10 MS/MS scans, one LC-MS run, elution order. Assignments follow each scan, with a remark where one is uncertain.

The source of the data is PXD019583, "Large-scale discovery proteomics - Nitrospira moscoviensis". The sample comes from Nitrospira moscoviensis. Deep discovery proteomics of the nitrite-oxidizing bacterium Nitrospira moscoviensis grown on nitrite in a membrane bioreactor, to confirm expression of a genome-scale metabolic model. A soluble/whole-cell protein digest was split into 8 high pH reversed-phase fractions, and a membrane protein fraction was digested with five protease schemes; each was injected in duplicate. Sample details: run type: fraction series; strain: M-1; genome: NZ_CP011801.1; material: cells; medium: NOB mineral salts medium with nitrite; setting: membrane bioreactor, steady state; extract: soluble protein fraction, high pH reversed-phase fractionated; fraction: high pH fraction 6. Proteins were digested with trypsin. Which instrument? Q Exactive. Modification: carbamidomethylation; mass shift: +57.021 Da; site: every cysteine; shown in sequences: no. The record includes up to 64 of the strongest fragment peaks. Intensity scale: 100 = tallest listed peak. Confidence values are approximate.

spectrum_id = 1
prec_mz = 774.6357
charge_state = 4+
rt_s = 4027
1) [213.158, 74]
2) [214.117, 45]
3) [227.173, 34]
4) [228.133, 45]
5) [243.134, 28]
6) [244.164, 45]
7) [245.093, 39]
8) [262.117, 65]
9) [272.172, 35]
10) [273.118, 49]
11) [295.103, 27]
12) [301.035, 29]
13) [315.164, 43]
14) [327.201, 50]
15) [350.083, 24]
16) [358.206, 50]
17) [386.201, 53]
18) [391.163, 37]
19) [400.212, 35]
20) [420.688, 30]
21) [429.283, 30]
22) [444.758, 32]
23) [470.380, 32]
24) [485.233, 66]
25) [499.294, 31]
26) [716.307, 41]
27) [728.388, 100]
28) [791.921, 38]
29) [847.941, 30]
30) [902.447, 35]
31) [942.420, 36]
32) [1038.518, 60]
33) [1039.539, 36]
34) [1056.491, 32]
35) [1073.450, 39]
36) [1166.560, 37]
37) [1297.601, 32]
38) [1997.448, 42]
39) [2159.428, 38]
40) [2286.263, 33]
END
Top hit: ASNLILVPYHYAHAAEMN[Deamidated]GLEAPSDGKPK isolated at M+1
P(correct): 85%
Peak identities: 244.164 [y2], 429.283 [y4], 728.388 [y7], 400.212 [y8++], 273.118 [b3], 386.201 [b4], 358.206 [a4], 315.164 [internal SNL], 485.233 [internal PSDGK]

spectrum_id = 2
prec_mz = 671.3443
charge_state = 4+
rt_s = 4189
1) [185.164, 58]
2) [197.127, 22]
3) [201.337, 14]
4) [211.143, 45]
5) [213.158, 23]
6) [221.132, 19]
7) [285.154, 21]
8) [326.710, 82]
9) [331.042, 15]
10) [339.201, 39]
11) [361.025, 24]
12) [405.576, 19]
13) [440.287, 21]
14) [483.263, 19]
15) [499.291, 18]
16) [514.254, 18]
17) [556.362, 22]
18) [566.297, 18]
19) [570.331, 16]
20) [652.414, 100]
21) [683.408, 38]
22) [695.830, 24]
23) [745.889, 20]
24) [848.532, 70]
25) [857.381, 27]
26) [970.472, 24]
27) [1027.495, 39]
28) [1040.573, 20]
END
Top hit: AIKQEIPIQICCSLGLMNEHQAK isolated at M+1
P(correct): 90%
Peak identities: 483.263 [y4], 857.381 [y7], 970.472 [y8], 1027.495 [y9], 514.254 [y9++], 570.331 [b5], 683.408 [b6], 339.201 [internal PIQ]

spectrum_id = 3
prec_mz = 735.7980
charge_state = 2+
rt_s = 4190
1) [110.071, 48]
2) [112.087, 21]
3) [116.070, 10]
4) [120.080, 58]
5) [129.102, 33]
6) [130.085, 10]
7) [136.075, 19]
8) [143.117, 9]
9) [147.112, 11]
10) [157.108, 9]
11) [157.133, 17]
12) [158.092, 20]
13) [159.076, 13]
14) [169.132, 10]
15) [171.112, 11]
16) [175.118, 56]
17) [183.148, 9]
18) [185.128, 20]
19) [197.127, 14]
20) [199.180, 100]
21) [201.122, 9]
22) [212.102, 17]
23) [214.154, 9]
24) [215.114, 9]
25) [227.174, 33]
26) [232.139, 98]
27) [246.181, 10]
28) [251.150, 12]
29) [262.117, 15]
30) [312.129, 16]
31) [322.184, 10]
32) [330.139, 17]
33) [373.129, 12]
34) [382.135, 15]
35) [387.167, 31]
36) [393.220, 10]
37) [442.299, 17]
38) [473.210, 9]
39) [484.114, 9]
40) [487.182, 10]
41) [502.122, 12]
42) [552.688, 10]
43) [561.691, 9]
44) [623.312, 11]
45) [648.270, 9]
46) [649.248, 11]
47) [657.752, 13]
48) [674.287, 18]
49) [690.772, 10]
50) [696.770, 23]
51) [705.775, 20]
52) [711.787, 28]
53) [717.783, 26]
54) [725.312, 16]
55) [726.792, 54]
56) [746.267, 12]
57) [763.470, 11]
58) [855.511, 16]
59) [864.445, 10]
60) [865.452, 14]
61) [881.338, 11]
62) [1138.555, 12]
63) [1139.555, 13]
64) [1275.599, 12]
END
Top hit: LAFNFDYASGDGR plus a calcium ion in place of two protons (+37.947 Da), site not determined
P(correct): 30%
Peak identities: 175.118 [y1], 232.139 [y2], 725.312 [y7], 185.128 [b2], 746.267 [b6], 157.108 [y1-H2O], 158.092 [y1-NH3], 215.114 [y2-NH3], 330.139 [y3-NH3], 473.210 [y5-H2O], 561.691 [y10-NH3++], 157.133 [a2], 726.792 [p-H2O++], 112.087 [imm(R-NH3)], 120.080 [imm(F)], 136.075 [imm(Y)]

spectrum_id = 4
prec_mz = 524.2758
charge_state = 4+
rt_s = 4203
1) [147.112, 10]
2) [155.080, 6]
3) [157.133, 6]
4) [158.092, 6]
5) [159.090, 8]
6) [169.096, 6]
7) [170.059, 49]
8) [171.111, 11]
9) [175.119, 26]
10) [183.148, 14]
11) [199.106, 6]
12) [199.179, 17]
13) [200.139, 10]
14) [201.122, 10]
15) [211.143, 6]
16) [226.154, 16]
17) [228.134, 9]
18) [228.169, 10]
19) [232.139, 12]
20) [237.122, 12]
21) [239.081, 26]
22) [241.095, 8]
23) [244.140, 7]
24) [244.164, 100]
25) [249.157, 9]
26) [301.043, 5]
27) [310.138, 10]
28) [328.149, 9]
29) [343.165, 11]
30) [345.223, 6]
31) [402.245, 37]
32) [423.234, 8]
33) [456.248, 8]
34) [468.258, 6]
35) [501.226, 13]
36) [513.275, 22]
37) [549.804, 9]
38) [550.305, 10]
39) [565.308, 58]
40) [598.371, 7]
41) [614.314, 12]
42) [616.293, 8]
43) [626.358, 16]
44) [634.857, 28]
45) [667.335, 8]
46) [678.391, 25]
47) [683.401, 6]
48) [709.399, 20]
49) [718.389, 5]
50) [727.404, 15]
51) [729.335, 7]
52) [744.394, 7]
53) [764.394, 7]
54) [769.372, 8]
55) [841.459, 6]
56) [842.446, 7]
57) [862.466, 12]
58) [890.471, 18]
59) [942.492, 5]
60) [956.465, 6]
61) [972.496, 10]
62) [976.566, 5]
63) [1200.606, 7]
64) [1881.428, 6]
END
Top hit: LPWAPTEVNIDIKEQDPK isolated at M+1
P(correct): 75%
Competing matches: LPWAPTEVN[Deamidated]IDIKEQDPK (confidence 15%)
Deamidation and a 13C precursor both add about 1 Da.
Peak identities for the first candidate: 147.112 [y1], 244.164 [y2], 616.293 [y5], 744.394 [y6], 972.496 [y8], 211.143 [b2], 468.258 [b4], 565.308 [b5], 226.154 [y2-H2O], 183.148 [a2], 310.138 [internal PTE-H2O], 328.149 [internal PTE], 501.226 [internal KEQD], 159.090 [imm(W)]

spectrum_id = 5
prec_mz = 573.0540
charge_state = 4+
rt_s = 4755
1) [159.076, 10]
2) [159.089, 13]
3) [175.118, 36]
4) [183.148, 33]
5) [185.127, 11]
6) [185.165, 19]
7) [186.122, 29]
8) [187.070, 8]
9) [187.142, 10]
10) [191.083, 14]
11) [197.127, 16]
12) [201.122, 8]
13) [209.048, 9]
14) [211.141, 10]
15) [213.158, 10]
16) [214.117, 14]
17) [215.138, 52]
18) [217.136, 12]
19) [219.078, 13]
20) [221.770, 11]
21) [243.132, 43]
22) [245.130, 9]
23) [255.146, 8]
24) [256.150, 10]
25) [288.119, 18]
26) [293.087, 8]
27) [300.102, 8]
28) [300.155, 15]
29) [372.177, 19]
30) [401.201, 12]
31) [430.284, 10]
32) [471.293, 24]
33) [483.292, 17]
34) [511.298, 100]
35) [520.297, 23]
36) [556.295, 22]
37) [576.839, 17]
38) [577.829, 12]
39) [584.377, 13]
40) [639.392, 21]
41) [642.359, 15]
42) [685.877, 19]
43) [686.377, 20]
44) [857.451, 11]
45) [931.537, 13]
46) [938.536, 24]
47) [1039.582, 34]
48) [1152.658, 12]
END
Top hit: LEELAAQYSMITGELKPAAPR isolated at M+1
P(correct): 99%
Peak identities: 175.118 [y1], 511.298 [y5], 256.150 [y5++], 639.392 [y6], 938.536 [y9], 1039.582 [y10], 520.297 [y10++], 1152.658 [y11], 576.839 [y11++], 642.359 [y12++], 685.877 [y13++], 243.132 [b2], 372.177 [b3], 556.295 [b5], 255.146 [y2-NH3], 215.138 [a2], 159.076 [internal TG], 185.127 [internal LA], 187.070 [internal GE], 191.083 [internal SM-CO], 217.136 [internal MI-CO], 219.078 [internal SM], 245.130 [internal MI], 288.119 [internal TGE], 300.155 [internal GEL], 401.201 [internal ITGE], 686.377 [y13++ 13C]

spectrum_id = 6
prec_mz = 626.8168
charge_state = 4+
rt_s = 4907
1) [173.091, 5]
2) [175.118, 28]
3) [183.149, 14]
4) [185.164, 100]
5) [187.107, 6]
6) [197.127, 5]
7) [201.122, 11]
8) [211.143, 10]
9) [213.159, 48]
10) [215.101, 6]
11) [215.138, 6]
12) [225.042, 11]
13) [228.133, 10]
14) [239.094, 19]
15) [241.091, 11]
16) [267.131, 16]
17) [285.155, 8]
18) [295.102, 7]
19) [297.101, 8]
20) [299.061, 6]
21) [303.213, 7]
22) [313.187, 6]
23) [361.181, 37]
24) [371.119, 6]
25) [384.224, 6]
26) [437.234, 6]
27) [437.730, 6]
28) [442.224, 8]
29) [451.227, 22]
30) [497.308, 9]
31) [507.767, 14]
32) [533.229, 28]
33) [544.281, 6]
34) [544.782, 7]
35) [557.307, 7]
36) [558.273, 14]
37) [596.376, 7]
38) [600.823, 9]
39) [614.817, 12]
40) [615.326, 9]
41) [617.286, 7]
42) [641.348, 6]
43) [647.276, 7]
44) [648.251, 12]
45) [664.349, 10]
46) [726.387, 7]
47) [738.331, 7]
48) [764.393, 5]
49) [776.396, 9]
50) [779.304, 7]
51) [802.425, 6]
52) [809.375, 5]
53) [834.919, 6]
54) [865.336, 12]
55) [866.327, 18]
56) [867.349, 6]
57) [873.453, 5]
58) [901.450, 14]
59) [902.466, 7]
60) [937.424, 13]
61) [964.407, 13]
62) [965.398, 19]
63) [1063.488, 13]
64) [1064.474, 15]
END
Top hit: VIVDPLSHEISHIVVSMN[Deamidated]GDGER
P(correct): 90%
Peak identities: 175.118 [y1], 361.181 [y3], 533.229 [y5], 648.251 [y6], 779.304 [y7], 866.327 [y8], 965.398 [y9], 1064.474 [y10], 213.159 [b2], 664.349 [b12++], 185.164 [a2], 183.149 [internal PL-CO], 187.107 [internal VS], 201.122 [internal LS], 211.143 [internal PL], 215.101 [internal VD]

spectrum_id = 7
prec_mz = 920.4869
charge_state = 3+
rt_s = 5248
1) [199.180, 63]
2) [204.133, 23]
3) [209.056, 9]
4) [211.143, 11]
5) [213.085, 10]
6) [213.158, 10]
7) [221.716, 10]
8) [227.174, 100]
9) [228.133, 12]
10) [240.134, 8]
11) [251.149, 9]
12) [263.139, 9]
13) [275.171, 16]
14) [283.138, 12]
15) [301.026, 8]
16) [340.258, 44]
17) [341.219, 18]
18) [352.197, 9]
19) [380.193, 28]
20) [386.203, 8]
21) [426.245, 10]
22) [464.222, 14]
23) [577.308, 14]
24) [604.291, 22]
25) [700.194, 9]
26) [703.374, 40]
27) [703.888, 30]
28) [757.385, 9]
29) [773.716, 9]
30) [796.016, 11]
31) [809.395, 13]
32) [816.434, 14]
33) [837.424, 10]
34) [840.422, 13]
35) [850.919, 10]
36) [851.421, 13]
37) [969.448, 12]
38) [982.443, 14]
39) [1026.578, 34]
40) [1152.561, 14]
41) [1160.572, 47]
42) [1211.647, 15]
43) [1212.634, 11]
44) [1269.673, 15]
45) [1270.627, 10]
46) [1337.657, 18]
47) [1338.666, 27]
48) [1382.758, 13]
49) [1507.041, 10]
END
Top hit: LIIVPGATHLFEEPGTLEHVAEEAGK isolated at M+2
P(correct): 90%
Peak identities: 204.133 [y2], 275.171 [y3], 604.291 [y6], 840.422 [y8], 969.448 [y9], 1337.657 [y13], 227.174 [b2], 340.258 [b3], 386.203 [y4-H2O], 199.180 [a2], 213.158 [internal IV], 251.149 [internal HL], 352.197 [internal THL], 380.193 [internal LEH], 464.222 [internal PGATH], 577.308 [internal PGATHL], 1338.666 [y13 13C]

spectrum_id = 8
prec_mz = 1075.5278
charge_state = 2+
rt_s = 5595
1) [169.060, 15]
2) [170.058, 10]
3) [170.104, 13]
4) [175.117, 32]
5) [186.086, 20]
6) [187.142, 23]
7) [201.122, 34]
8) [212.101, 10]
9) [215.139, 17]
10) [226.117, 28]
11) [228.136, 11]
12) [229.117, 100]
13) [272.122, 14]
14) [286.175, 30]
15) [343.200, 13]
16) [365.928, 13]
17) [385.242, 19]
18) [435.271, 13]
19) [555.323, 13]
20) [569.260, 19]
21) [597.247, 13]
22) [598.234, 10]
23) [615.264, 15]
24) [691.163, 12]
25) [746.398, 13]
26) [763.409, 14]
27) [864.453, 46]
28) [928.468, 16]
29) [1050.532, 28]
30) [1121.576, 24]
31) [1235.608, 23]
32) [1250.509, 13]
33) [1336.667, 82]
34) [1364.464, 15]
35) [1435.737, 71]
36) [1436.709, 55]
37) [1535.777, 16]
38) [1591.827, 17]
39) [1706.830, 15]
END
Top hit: VEVDN[Deamidated]GVVTNAWTQAELFR isolated at M+1
P(correct): 90%
Peak identities: 175.117 [y1], 435.271 [y3], 763.409 [y6], 864.453 [y7], 1050.532 [y8], 1121.576 [y9], 1235.608 [y10], 1336.667 [y11], 1435.737 [y12], 1591.827 [y14], 1706.830 [y15], 229.117 [b2], 615.264 [b6], 746.398 [y6-NH3], 597.247 [b6-H2O], 598.234 [b6-NH3], 201.122 [a2], 186.086 [internal NA], 272.122 [internal N[Deamidated]GV]

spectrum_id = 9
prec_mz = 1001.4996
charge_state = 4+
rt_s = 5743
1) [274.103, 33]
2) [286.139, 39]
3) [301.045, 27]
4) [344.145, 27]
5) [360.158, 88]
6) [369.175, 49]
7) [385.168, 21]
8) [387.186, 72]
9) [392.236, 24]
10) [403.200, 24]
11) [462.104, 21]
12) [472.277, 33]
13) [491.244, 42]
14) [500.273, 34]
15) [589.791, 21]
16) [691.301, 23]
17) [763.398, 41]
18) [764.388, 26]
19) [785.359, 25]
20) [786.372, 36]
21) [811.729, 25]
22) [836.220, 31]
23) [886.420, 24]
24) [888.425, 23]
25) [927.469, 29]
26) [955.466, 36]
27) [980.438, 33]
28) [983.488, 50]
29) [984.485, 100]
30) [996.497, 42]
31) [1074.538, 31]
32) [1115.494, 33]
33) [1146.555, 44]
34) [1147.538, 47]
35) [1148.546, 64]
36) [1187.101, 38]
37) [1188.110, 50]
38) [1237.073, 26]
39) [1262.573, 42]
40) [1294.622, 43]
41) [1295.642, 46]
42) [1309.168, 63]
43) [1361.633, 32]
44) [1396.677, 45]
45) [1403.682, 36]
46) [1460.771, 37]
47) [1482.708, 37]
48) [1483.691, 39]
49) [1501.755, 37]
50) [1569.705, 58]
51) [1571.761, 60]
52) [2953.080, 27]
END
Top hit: IGDTITDAVNPTGEPFPGYKEVKPLVFCGLYSTDTAK isolated at M+2
P(correct): 85%
Competing matches: IGDTITDAVN[Deamidated]PTGEPFPGYKEVKPLVFCGLYSTDTAK isolated at M+1 (confidence 5%)
Deamidation and a 13C precursor both add about 1 Da.
Peak identities for the first candidate: 785.359 [y7], 955.466 [y9], 1115.494 [y10], 1262.573 [y11], 1361.633 [y12], 1571.761 [y14], 1187.101 [y21++], 1309.168 [y23++], 286.139 [b3], 387.186 [b4], 500.273 [b5], 369.175 [b4-H2O], 472.277 [a5], 996.497 [p-H2O++++], 274.103 [internal GDT], 385.168 [internal PTGE]

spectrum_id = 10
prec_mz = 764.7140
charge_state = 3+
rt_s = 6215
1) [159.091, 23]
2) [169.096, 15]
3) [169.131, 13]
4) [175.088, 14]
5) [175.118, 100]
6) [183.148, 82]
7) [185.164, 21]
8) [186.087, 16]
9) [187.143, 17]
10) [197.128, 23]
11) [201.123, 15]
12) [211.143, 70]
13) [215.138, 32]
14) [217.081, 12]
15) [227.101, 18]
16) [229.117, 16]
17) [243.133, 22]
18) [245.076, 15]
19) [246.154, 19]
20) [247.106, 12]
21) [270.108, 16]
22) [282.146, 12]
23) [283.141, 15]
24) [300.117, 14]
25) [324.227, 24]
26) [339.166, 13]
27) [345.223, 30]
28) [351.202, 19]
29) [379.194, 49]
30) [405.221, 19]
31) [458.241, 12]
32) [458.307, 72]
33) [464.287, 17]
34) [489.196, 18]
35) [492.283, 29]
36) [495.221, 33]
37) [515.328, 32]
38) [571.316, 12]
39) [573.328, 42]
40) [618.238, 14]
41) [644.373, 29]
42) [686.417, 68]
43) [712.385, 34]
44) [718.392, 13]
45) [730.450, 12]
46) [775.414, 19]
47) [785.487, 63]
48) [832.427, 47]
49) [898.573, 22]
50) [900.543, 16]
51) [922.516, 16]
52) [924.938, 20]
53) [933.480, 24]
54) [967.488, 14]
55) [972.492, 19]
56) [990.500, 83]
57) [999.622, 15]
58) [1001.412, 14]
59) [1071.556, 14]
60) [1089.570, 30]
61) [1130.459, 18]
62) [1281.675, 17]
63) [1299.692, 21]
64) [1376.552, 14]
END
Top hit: EPGQTPEFDEYTIVLN[Deamidated]GLLR
P(correct): 99%
Peak identities: 175.118 [y1], 458.307 [y4], 573.328 [y5], 686.417 [y6], 785.487 [y7], 898.573 [y8], 999.622 [y9], 227.101 [b2], 1001.412 [b9], 1130.459 [b10], 495.221 [b5-H2O], 1376.552 [b12-H2O], 283.141 [internal PGQ], 489.196 [internal PEFD], 618.238 [internal PEFDE]